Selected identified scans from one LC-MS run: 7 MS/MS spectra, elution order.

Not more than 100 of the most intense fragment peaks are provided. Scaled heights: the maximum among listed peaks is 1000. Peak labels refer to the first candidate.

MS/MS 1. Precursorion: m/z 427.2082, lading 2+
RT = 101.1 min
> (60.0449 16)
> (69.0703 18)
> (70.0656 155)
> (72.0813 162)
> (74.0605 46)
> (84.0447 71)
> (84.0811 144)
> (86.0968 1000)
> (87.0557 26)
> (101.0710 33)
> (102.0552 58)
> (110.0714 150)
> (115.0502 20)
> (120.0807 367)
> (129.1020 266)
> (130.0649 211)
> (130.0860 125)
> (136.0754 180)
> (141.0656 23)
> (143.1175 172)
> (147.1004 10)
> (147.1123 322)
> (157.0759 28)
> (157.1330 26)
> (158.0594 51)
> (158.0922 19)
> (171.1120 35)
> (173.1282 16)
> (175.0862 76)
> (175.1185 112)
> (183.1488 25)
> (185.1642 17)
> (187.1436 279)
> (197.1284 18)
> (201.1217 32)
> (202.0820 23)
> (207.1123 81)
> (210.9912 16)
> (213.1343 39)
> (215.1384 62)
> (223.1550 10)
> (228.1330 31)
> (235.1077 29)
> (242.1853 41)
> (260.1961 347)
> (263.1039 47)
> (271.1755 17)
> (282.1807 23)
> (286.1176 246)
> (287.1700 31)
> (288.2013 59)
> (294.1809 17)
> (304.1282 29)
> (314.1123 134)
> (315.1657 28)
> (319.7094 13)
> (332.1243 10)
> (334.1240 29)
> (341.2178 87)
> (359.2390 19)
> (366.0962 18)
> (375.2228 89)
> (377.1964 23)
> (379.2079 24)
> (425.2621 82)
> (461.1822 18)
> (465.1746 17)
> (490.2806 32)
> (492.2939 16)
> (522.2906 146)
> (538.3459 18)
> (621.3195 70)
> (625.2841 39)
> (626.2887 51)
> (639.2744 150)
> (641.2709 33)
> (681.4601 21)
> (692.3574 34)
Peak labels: 74.06 [a1], 86.10 [L/I immonium], 158.09 [y1-NH3], 175.12 [y1], 187.14 [a2], 197.13 [b2-H2O], 215.14 [b2], 334.12 [internal C[Methylthio]LA], 377.20 [y3], 490.28 [y4], 639.27 [y5]
Interpretation: TLC[Methylthio]LAMR
ID confidence: 0.95
Mods: methylthio (MMTS) blocking on C3
Elemental formula: C34H64N10O9S3
Monoisotopic mass: 852.4020 Da
Error: -0.2 ppm
Bond coverage: 4 of 6
Protein match: Phospholipid-transporting ATPase DRS2 (DRS2, P39524)
Residues the ladder does not order: T1-L2, A5-M6

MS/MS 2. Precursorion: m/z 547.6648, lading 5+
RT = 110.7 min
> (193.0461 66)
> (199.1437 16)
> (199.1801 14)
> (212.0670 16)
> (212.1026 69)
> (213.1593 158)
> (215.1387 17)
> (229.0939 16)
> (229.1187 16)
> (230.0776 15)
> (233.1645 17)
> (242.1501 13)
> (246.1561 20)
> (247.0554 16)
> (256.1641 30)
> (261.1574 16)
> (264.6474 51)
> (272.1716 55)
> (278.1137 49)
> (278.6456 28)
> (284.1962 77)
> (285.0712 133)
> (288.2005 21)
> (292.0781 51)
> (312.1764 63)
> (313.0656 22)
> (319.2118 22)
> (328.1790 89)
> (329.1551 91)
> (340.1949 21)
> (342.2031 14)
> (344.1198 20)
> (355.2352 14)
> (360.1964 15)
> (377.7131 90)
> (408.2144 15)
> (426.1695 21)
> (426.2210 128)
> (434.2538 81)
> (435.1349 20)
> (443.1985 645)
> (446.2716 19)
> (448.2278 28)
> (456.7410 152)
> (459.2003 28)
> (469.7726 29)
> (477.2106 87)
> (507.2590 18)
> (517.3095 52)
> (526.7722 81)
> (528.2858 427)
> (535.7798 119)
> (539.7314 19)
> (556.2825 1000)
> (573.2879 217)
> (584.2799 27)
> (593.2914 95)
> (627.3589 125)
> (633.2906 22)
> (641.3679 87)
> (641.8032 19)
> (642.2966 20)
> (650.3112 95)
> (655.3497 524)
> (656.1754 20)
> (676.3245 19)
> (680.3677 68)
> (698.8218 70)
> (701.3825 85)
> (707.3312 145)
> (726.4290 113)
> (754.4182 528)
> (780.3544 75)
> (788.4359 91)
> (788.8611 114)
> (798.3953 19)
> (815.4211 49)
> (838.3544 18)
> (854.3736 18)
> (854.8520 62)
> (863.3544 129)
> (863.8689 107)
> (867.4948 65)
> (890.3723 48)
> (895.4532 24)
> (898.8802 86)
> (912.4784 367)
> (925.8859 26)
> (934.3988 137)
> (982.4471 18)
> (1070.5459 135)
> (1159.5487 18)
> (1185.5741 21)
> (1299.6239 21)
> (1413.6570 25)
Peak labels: 199.14 [internal VV], 212.10 [internal PN], 213.16 [internal IV], 229.09 [internal NN], 230.08 [internal DN], 256.16 [internal LAA], 278.11 [internal YN], 278.65 [b5 2+], 284.20 [internal VLA], 285.07 [internal C[Methylthio]Y-CO], 292.08 [internal AAC[Methylthio]], 312.18 [y2], 313.07 [internal C[Methylthio]Y], 328.18 [b6 2+], 329.16 [b3], 340.19 [internal PNK], 344.12 [internal NND], 355.24 [internal VLAA], 377.71 [b7 2+], 408.21 [y6 2+], 426.17 [b4-NH3], 426.22 [y3], 434.25 [b8 2+], 443.20 [b4], 448.23 [y7-NH3 2+], 456.74 [y7 2+], 469.77 [b9 2+], 526.77 [y9-H2O 2+], 528.29 [a5], 535.78 [y9 2+], 556.28 [b5], 573.29 [y4], 584.28 [y10-H2O 2+], 593.29 [y10 2+], 627.36 [a6], 641.80 [y11-NH3 2+], 650.31 [y11 2+], 655.35 [b6], 698.82 [y12-NH3 2+], 701.38 [y5], 707.33 [y12 2+], 754.42 [b7], 780.35 [y13-NH3 2+], 788.86 [y13 2+], 798.40 [y6-NH3], 815.42 [y6], 854.85 [y14-NH3 2+], 863.35 [y14 2+], 867.49 [b8], 890.37 [y15-NH3 2+], 895.45 [y7-NH3], 898.88 [y15 2+], 912.48 [y7], 925.89 [y16-NH3 2+], 934.40 [y16 2+], 1070.55 [y9], 1185.57 [y10], 1299.62 [y11], 1413.66 [y12]
Interpretation: RGDNIVVLAAC[Methylthio]YNNDGTPNKFNHR
ID confidence: 0.99
Mods: methylthio (MMTS) blocking on C11
Elemental formula: C115H180N38O36S2
Monoisotopic mass: 2733.2864 Da
Error: +0.4 ppm
Bond coverage: 19 of 23
Protein match: Glutamine synthetase (GLN1, P32288)
Residues the ladder does not order: R1-D3, G16-T17, H23-R24

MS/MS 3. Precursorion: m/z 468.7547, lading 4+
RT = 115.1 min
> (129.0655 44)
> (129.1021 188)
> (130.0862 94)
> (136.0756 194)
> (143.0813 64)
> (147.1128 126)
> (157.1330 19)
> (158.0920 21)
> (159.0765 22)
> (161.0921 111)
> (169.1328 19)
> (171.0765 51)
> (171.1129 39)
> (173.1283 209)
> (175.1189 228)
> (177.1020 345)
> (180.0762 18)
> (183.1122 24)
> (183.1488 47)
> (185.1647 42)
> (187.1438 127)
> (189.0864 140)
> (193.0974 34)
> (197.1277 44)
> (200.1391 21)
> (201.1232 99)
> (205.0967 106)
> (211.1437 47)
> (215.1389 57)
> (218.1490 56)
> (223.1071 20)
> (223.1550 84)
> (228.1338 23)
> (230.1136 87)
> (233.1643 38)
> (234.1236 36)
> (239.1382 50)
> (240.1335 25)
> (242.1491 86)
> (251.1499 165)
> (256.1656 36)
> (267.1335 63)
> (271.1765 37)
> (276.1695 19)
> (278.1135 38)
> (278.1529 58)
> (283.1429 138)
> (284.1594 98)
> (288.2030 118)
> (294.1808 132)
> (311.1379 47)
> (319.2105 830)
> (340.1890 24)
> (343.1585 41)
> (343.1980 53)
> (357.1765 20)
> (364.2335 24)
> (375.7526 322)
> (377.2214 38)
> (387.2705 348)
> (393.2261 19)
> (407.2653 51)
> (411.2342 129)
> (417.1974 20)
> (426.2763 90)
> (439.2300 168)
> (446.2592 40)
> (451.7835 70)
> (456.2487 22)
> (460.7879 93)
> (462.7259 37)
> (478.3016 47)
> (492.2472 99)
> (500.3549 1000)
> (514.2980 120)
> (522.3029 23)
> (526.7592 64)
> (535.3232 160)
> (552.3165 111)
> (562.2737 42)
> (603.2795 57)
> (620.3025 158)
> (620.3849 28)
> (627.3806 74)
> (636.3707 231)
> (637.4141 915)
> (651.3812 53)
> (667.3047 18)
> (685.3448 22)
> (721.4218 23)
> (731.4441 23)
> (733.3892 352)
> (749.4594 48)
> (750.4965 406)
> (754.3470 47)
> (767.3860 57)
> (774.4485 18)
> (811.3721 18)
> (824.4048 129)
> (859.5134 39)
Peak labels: 129.10 [y1-H2O], 130.09 [y1-NH3], 147.11 [y1], 223.11 [b7 3+], 276.17 [y2-H2O], 294.18 [y2], 407.27 [y3], 462.73 [b10 2+], 478.30 [y4], 526.76 [b12 2+], 535.32 [y5], 562.27 [b13 2+], 636.37 [y6], 731.44 [y7-H2O], 749.46 [y7], 754.35 [b8]
Interpretation: GKHDTAGSIGAGALTGALFK
ID confidence: 0.90
Mods: none
Elemental formula: C82H134N24O26
Monoisotopic mass: 1870.9901 Da
Error: -0.2 ppm
Bond coverage: 11 of 19
Protein match: Mitochondrial import inner membrane translocase subunit TIM23 (TIM23, P32897)
Residues the ladder does not order: G1-G7, I9-G10, A11-G12

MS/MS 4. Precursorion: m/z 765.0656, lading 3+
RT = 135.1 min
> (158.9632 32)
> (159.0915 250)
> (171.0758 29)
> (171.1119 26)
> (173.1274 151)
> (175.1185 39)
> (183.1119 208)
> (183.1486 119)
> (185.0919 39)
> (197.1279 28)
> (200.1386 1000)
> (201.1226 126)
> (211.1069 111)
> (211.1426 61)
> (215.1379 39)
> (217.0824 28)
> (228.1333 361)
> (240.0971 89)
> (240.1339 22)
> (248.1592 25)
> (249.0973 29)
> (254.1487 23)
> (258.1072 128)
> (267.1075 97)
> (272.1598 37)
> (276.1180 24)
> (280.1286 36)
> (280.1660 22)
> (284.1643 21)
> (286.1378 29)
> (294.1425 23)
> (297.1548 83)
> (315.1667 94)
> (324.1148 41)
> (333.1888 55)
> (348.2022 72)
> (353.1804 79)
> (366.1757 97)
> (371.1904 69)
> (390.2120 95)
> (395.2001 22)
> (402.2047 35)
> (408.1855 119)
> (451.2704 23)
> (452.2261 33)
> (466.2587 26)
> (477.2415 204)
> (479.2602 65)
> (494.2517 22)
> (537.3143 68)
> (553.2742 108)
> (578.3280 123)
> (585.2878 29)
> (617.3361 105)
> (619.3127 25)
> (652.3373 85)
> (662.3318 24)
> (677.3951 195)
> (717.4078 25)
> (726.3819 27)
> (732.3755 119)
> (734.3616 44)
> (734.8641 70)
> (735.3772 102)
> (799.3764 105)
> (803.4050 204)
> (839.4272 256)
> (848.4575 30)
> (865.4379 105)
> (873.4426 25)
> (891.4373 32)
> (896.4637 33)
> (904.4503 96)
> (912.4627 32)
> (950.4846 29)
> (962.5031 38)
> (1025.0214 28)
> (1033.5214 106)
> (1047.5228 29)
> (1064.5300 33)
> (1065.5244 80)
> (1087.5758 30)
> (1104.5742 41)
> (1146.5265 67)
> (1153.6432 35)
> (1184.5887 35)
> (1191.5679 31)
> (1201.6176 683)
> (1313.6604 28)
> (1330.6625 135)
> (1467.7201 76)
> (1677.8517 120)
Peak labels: 159.09 [W immonium], 171.11 [internal LG], 173.13 [internal LS-CO], 183.11 [internal LS-H2O], 183.15 [internal IP-CO], 185.09 [internal PS], 197.13 [internal LT-H2O], 200.14 [a2], 201.12 [internal LS], 211.11 [b2-NH3], 211.14 [internal IP], 215.14 [internal LT], 228.13 [b2], 249.10 [internal HE-H2O], 258.11 [internal STS-H2O], 267.11 [internal HE], 276.12 [internal STS], 297.15 [b3-H2O], 315.17 [b3], 333.19 [y2], 348.20 [internal PLH], 390.21 [y3], 402.20 [y7 2+], 477.24 [internal PLHE], 585.29 [internal PSLTAD], 617.34 [y5], 732.38 [y6], 734.36 [y13 2+], 734.86 [y13 2+ isotope], 803.41 [y7], 839.43 [y15 2+], 904.45 [y8], 1025.02 [y19-NH3 2+], 1033.52 [y19 2+], 1065.52 [b20-NH3 2+], 1104.57 [y10], 1184.59 [y11-NH3], 1201.62 [y11], 1330.66 [y12], 1467.72 [y13], 1677.85 [y15]
Interpretation: NLSTSIPLHEPSLTADNLGWK
ID confidence: 0.99
Mods: none
Elemental formula: C102H161N27O33
Monoisotopic mass: 2292.1750 Da
Error: -0.0 ppm
Bond coverage: 13 of 20
Protein match: Protein-lysine N-methyltransferase EFM2 (EFM2, P38347)
Residues the ladder does not order: N1-L2, T4-I6, P7-L8, S12-L13, N17-L18, W20-K21

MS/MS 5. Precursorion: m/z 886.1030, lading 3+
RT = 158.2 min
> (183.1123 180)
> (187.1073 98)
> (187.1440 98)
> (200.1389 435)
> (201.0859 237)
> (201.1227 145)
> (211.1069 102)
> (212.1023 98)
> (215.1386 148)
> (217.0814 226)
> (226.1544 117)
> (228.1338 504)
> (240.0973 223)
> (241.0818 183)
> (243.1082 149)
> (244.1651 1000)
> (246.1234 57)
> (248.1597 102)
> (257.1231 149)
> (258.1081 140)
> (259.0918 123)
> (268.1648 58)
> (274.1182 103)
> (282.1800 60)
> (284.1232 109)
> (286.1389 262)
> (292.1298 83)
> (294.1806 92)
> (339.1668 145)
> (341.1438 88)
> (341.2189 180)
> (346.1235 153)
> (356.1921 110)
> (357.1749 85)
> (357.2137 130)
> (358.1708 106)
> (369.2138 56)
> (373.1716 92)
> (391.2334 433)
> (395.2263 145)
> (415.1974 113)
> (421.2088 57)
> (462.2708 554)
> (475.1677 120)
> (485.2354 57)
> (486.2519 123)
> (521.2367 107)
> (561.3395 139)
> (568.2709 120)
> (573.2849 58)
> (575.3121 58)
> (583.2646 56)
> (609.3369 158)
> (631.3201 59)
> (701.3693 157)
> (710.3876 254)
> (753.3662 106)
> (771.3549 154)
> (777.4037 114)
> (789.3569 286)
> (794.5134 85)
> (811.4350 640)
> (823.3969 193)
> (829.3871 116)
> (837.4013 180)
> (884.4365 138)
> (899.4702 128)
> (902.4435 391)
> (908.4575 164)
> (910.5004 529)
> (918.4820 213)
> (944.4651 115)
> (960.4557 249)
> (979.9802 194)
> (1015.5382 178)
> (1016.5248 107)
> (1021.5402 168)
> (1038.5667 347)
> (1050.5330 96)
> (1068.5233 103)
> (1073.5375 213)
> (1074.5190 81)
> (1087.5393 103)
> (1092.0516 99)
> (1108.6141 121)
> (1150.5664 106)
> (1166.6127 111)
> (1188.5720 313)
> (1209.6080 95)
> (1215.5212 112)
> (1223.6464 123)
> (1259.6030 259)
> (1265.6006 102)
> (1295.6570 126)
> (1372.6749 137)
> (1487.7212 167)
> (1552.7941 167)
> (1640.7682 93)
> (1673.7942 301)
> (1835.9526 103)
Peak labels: 183.11 [y3 2+], 201.09 [b2], 294.18 [y2], 462.27 [y4], 561.34 [y5], 777.40 [y7], 908.46 [y8], 1021.54 [y9], 1092.05 [y19 2+], 1150.57 [y10], 1265.60 [y11]
Interpretation: AESWYQQVIASKDEIMTDVPAFK
ID confidence: 0.90
Mods: none
Elemental formula: C120H182N28O38S
Monoisotopic mass: 2655.2891 Da
Error: -0.7 ppm
Bond coverage: 11 of 22
Protein match: Cell division cycle protein CDT1 (TAH11, P47112)
Residues the ladder does not order: A1-E2, S3-W4, Y5-K12, T17-D18, F22-K23

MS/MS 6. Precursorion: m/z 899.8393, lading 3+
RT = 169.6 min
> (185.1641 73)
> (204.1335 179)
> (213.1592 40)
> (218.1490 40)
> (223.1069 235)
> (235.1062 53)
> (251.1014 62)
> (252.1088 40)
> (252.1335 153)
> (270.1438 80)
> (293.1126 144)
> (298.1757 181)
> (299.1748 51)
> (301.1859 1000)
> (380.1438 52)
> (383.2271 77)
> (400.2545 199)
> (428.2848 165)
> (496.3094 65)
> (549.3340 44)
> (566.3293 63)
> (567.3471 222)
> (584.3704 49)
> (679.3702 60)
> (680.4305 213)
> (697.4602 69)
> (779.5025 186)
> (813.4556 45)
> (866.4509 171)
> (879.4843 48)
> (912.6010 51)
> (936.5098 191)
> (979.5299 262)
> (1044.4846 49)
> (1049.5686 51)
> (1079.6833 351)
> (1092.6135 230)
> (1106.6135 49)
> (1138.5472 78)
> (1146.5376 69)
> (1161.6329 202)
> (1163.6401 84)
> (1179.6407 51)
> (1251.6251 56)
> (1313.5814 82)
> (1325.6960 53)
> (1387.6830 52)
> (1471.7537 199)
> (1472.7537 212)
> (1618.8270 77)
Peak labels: 185.16 [internal LV-CO], 204.13 [y2], 213.16 [internal LV], 223.11 [internal SY-CO], 251.10 [internal SY], 252.11 [internal HN], 252.13 [internal PAT-H2O], 270.14 [internal PAT], 293.11 [internal YE], 298.18 [b3-H2O], 301.19 [y3], 380.14 [internal SYE], 383.23 [y4-NH3], 400.25 [y4], 496.31 [y5-NH3], 566.33 [b5], 567.35 [y6-NH3], 584.37 [y6], 680.43 [y7-NH3], 697.46 [y7], 866.45 [b7], 979.53 [b8], 1079.68 [y11], 1092.61 [b9], 1161.63 [b10-H2O], 1179.64 [b10], 1325.70 [b11-NH3], 1471.75 [b12], 1472.75 [b12 isotope], 1618.83 [b13]
Interpretation: TTILHNWLLSYEFPATLIALVPGK
ID confidence: 0.99
Mods: none
Elemental formula: C130H201N29O33
Monoisotopic mass: 2696.4942 Da
Error: +0.7 ppm
Bond coverage: 12 of 23
Protein match: FACT complex subunit SPT16 (SPT16, P32558)
Residues the ladder does not order: T1-H5, N6-W7, Y11-E12, P14-L17, A19-L20, G23-K24

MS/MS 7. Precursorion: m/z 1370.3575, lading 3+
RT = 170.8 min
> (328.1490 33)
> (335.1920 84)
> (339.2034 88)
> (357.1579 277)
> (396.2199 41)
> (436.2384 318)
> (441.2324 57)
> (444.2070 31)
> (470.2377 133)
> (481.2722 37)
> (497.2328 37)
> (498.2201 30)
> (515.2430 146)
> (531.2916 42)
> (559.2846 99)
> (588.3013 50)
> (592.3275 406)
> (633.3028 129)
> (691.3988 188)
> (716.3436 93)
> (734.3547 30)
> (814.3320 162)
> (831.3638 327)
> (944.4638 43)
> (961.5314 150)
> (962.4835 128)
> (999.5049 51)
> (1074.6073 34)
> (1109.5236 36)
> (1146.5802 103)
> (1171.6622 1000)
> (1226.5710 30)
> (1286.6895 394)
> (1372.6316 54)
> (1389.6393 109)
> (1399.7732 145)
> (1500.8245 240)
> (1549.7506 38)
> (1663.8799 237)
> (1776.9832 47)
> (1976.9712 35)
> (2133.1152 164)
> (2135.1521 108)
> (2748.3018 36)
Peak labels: 328.15 [internal PTE], 335.19 [y3], 339.20 [internal PLQ], 357.16 [internal PMQ], 396.22 [internal NAPL], 436.24 [y4], 441.23 [internal PTEL], 444.21 [b4], 470.24 [internal PMQL], 481.27 [y10 2+], 497.23 [b5-H2O], 498.22 [b5-NH3], 515.24 [b5], 559.28 [internal PLQGY], 588.30 [internal PTELF], 592.33 [y6], 633.30 [internal PMQLY], 691.40 [y7], 734.35 [internal PMQLYT], 814.33 [b8-NH3], 831.36 [b8], 961.53 [y10], 1074.61 [y11], 1171.66 [y12], 1226.57 [b12], 1286.69 [y13], 1389.64 [b13], 1399.77 [y14], 1500.82 [y15], 1663.88 [y16], 1776.98 [y17], 2133.12 [y20]
Interpretation: DTLNAMNAPLQGYPTELFPMQLYTLDPLGNVVGVTSTK
ID confidence: 0.90
Mods: none
Elemental formula: C184H290N44O58S2
Monoisotopic mass: 4108.0537 Da
Error: -0.7 ppm
Bond coverage: 18 of 37
Protein match: ATP-dependent 6-phosphofructokinase subunit beta (PFK2, P16862)
Residues the ladder does not order: D1-N4, M6-A8, P9-G12, P14-F18, P19-Q21, G29-V31, G33-V34, S36-K38

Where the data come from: The sample material stems from Saccharomyces cerevisiae. Conditions of this sample: material: whole cell lysate, affinity pulldown eluate; medium: YPD; time: mid-exponential phase. The sample was digested using trypsin. The spectra were recorded on Q Exactive.